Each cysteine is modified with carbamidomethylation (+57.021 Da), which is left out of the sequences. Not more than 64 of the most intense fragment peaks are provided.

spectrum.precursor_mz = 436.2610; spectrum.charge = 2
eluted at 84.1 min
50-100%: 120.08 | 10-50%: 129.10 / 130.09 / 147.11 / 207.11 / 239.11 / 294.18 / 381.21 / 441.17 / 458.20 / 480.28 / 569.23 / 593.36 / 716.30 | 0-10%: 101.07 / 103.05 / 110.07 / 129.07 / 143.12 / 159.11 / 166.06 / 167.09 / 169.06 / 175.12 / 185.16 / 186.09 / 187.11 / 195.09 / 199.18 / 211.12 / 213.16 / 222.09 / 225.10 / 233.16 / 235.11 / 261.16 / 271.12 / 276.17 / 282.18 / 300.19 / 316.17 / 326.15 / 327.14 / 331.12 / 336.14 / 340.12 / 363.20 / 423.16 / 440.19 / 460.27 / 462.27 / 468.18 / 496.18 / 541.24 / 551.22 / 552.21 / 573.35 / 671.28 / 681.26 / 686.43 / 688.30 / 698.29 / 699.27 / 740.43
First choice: GQILWVR
Reliability: 0.70
Alternative assignments: ANIWLVR [0.15]
Another sequence also explains some of the peaks.
Labelled peaks under the best match: 186.09 (b2) | 573.35 (y4) | 686.43 (y5) | 175.12 (y1) | 460.27 (y3) | 169.06 (b2-NH3) | 101.07 (imm(Q))
Looks chimeric with: THSDQFLVSFK [z=3] - 147.11 (y1) | 239.11 (b2) | 294.18 (y2) | 326.15 (b3) | 381.21 (y3) | 441.17 (b4) | 480.28 (y4) | 569.23 (b5) | 593.36 (y5) | 716.30 (b6) | 740.43 (y6)

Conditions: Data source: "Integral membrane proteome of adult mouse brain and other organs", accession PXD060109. The sample under study is from Mus musculus. Recorded for this sample: genotype: wild type; material: bladder; extract: integral membrane fraction (carbonate-extracted); time: adult. Enzyme: trypsin.